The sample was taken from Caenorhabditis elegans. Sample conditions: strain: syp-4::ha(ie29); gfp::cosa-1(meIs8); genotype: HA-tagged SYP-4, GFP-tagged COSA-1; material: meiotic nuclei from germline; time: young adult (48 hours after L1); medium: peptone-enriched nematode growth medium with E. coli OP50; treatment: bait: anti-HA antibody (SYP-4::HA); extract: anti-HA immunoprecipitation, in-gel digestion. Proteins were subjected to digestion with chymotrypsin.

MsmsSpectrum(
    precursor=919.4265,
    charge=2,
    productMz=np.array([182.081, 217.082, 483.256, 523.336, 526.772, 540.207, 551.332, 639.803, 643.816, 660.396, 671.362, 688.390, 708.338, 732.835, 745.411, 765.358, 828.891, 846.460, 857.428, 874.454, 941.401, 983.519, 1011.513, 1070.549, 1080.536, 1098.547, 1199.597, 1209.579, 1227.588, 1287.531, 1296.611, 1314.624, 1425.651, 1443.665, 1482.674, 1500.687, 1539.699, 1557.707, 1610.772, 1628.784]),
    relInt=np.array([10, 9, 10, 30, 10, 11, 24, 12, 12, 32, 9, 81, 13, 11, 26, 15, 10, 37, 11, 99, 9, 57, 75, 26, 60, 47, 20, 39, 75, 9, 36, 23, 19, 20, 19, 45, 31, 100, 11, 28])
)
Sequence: [-17.0265]-QIRGIHGEHSESEGGVY
Conf.: tentative
Could also be: [-17.0265]-QLRGIHGEHSESEGGVY (tentative)
I/L variants: identical fragment masses.
Fragment assignments (first sequence): 1557.707 (b15), 874.454 (b8), 688.390 (b6), 1011.513 (b9), 1227.588 (b11), 1080.536 (b10-H2O), 983.519 (a9), 1098.547 (b10), 1500.687 (b14), 1209.579 (b11-H2O), 846.460 (a8), 1296.611 (b12-H2O), 660.396 (a6), 1539.699 (b15-H2O), 523.336 (a5), 1070.549 (a10), 745.411 (b7), 551.332 (b5), 1314.624 (b12), 1199.597 (a11), 1443.665 (b13), 1425.651 (b13-H2O), 1482.674 (b14-H2O), 857.428 (b8-NH3), 182.081 (y1), 828.891 (b16++), 671.362 (b6-NH3), 217.082 (internal-SE), 1287.531 (y12)